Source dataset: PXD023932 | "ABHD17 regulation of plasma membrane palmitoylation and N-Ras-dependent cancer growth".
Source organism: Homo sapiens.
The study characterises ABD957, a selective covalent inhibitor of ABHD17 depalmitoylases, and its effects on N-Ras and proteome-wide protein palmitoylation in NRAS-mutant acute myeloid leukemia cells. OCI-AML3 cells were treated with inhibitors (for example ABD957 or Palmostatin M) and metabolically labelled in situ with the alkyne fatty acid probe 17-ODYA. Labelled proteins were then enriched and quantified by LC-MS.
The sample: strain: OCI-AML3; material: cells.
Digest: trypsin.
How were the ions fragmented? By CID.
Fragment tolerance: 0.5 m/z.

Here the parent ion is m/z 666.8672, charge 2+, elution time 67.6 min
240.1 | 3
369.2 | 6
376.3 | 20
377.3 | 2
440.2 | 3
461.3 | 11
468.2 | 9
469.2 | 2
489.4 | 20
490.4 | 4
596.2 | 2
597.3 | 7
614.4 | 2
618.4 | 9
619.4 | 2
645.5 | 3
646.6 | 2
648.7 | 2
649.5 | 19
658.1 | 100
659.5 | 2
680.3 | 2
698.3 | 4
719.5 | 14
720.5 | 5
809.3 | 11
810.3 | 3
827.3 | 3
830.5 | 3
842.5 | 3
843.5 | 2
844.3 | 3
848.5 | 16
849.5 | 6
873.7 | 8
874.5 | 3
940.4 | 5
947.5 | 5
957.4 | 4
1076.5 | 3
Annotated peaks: 240.1 b2-NH3 | 369.2 b3-NH3 | 376.3 y1 | 377.3 y1 M+1 | 468.2 b4-NH3 | 469.2 b4-NH3 M+1 | 489.4 y2 | 490.4 y2 M+1 | 596.2 b5-H2O | 597.3 b5-NH3 | 614.4 b5 | 618.4 y3 | 619.4 y3 M+1 | 658.1 precursor-H2O²⁺ | 698.3 b6-NH3 | 719.5 y4 | 720.5 y4 M+1 | 827.3 b7-NH3 | 830.5 y5-H2O | 844.3 b7 | 848.5 y5 | 849.5 y5 M+1 | 940.4 b8-NH3 | 947.5 y6 | 957.4 b8 | 1076.5 y7
First choice: QQEVETELK[TMT6plex]
Certainty: 99%
Next best: -
Formula: C54[13C]4H98N13[15N]O21
Backbone bonds with an ion: 7 of 8
Protein match: U1 small nuclear ribonucleoprotein 70 kDa (SNRNP70, P08621)
Residues: 79-87
Species: Homo sapiens
Observed mass: 1331.720 Da